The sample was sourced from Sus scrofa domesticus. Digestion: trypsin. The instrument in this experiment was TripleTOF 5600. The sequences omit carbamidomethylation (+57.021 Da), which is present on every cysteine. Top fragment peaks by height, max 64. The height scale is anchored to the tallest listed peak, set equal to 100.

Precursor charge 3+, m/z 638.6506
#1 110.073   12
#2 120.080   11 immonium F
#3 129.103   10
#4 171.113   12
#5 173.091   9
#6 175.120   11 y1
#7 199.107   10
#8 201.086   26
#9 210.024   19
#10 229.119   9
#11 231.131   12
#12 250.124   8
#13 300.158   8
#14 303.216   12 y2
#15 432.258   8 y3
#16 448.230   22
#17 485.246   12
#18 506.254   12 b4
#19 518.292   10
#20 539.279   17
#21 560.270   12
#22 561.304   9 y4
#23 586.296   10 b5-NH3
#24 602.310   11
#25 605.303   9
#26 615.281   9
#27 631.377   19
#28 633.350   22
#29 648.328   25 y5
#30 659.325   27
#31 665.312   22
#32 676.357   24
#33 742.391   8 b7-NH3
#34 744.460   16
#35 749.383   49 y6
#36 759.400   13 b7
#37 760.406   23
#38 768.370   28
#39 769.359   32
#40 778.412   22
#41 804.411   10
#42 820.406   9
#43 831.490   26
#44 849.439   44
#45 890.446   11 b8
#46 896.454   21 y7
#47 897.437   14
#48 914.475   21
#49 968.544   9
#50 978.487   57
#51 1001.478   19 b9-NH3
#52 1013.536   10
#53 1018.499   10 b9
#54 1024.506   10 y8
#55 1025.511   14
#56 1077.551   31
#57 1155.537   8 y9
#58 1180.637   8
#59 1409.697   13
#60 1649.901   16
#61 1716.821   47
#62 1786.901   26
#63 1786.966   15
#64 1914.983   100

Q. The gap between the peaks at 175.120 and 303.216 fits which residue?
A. Taking the difference yields 128.096, in agreement with lysine (K), residue mass 128.095.

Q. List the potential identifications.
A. KFETPGVMQFTSEEKR
Assignment confidence: 99%

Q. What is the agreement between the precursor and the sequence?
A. Error -2.8 ppm vs. calculated m/z 638.6524.

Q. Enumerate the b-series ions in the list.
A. b4, b7, b8 and b9.